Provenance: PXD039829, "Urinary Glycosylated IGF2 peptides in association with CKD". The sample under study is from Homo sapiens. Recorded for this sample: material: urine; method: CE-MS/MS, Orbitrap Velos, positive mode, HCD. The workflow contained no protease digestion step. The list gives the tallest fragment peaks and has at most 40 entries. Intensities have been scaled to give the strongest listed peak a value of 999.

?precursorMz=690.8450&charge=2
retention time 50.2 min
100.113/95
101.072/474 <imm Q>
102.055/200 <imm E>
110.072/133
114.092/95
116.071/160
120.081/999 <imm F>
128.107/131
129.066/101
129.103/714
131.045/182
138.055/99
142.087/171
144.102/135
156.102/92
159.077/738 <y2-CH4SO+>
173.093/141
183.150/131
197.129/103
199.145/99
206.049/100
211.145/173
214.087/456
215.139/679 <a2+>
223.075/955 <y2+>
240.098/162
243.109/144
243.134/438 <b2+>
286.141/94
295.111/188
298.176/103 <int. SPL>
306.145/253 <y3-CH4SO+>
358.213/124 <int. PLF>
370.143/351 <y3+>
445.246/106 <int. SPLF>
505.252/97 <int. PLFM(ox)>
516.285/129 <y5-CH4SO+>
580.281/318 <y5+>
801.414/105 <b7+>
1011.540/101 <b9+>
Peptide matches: {"IEQNTKSPLFM(ox)G": 0.90}
Modifications: oxidation on M11; Molecular formula: C60H97N15O20S; Monoisotopic mass: 1379.6755 Da; Backbone bonds with an ion: 4 of 11; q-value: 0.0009; Protein: Alpha-1-antitrypsin (SERPINA1, P01009); Taxon: Homo sapiens